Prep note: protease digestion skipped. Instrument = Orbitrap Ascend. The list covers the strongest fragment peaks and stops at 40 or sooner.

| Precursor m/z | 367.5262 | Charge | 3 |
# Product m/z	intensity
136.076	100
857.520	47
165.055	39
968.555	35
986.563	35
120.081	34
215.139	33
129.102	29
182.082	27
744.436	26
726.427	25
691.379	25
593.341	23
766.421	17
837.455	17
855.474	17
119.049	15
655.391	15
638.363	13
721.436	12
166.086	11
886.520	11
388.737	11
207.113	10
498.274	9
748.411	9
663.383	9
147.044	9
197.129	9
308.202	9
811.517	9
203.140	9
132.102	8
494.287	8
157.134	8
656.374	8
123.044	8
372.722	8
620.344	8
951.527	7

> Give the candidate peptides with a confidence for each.
* KKYAEALDY [near certain, 99%]

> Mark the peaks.
129.102 b2^2, 136.076 Imm-Y, 182.082 y1, 620.344 b5, 663.383 a6, 691.379 b6